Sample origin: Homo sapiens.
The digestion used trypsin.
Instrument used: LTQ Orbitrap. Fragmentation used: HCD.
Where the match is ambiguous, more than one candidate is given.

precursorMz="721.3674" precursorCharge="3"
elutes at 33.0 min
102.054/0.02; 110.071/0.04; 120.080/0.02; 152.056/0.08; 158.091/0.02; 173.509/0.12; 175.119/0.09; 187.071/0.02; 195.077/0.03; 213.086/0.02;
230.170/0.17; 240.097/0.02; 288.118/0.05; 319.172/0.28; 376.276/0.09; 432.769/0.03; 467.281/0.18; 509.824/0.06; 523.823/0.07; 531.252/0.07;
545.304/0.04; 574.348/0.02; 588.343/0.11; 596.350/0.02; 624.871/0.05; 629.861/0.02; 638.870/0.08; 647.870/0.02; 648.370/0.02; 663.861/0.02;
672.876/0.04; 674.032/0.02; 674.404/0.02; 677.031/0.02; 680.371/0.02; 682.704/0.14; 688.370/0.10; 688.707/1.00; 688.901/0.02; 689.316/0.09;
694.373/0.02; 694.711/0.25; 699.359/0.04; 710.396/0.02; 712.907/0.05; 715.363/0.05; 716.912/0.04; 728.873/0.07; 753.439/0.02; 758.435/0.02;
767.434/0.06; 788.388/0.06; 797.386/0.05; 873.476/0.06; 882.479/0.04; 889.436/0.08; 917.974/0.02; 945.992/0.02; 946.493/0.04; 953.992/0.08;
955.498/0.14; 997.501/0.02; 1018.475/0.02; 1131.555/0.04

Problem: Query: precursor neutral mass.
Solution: A neutral mass of 2161.080 Da follows from (m/z − 1.00728) × 3.

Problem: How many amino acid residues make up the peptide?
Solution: It contains 15 residues.

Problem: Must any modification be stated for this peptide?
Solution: Yes, the peptide carries a TMT 6/10/11-plex tag on the N-terminus, a TMT 6/10/11-plex tag on K2 and phosphorylation on S4.

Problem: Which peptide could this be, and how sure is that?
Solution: [TMT6plex]-YK[TMT6plex]NS[Phospho]LETVGTPDSGR - 99%

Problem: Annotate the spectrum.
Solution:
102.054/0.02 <imm. E>; 110.071/0.04 <unknown>; 120.080/0.02 <unknown>; 152.056/0.08 <unknown>; 158.091/0.02 <y1-17>; 173.509/0.12 <unknown>; 175.119/0.09 <y1>; 187.071/0.02 <unknown>; 195.077/0.03 <unknown>; 213.086/0.02 <internal PD>;
230.170/0.17 <whole tag>; 240.097/0.02 <unknown>; 288.118/0.05 <unknown>; 319.172/0.28 <y3>; 376.276/0.09 <unknown>; 432.769/0.03 <b3^2>; 467.281/0.18 <b4-98^2>; 509.824/0.06 <unknown>; 523.823/0.07 <b5-98^2>; 531.252/0.07 <y5>;
545.304/0.04 <unknown>; 574.348/0.02 <unknown>; 588.343/0.11 <b6-98^2>; 596.350/0.02 <unknown>; 624.871/0.05 <unknown>; 629.861/0.02 <unknown>; 638.870/0.08 <b7-98^2>; 647.870/0.02 <unknown>; 648.370/0.02 <unknown>; 663.861/0.02 <unknown>;
672.876/0.04 <unknown>; 674.032/0.02 <unknown>; 674.404/0.02 <unknown>; 677.031/0.02 <unknown>; 680.371/0.02 <unknown>; 682.704/0.14 <unknown>; 688.370/0.10 <unknown>; 688.707/1.00 <prec-98^3>; 688.901/0.02 <unknown>; 689.316/0.09 <y7>;
694.373/0.02 <unknown>; 694.711/0.25 <unknown>; 699.359/0.04 <unknown>; 710.396/0.02 <unknown>; 712.907/0.05 <unknown>; 715.363/0.05 <prec-18^3>; 716.912/0.04 <b9-98^2>; 728.873/0.07 <b8-17^2>; 753.439/0.02 <unknown>; 758.435/0.02 <unknown>;
767.434/0.06 <b10-98^2>; 788.388/0.06 <y8>; 797.386/0.05 <unknown>; 873.476/0.06 <b12-98^2>; 882.479/0.04 <unknown>; 889.436/0.08 <y9>; 917.974/0.02 <unknown>; 945.992/0.02 <unknown>; 946.493/0.04 <unknown>; 953.992/0.08 <unknown>;
955.498/0.14 <unknown>; 997.501/0.02 <unknown>; 1018.475/0.02 <y10>; 1131.555/0.04 <y11>

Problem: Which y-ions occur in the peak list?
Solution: y1, y3, y5, y7, y8, y9, y10 and y11.